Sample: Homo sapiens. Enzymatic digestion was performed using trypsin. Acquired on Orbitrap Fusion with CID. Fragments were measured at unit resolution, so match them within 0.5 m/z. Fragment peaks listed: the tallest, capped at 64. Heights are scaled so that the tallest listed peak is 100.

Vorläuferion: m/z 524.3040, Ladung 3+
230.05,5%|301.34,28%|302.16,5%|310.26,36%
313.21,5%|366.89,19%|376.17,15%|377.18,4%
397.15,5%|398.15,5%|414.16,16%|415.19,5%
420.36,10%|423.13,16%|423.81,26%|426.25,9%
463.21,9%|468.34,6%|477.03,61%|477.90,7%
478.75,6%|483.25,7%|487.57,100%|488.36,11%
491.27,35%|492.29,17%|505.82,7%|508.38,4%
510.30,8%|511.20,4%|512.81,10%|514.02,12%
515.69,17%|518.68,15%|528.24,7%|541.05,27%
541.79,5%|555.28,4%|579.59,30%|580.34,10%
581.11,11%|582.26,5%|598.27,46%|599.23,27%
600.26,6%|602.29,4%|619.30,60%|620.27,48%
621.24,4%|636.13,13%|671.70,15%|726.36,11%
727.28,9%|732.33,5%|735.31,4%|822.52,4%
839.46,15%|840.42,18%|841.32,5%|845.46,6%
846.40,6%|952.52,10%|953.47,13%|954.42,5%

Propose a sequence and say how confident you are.
1) DNALLAQLIQDK[TMT6plex] [0.99]

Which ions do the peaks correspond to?
y1 (376.17), y2 (491.27), y3 (619.30), y3^2 (310.26), y4 (732.33), y4^2 (366.89), y5 (845.46), y6^2 (487.57), y8^2 (579.59), y9^2 (636.13), y10^2 (671.70), b2 (230.05), b4 (414.16), b7 (726.36), b8 (839.46), b8^2 (420.36), b9 (952.52), b9^2 (477.03), b10^2 (541.05), y3-NH3 (602.29), y7-H2O^2 (514.02), b4-NH3 (397.15), b5-NH3 (510.30), b6 or b11^2 (598.27), y1+i (377.18), b4+i (415.19)

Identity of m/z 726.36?
What appears at m/z 726.36 is b7, namely the first 7 residues (DNALLAQ), charge 1+.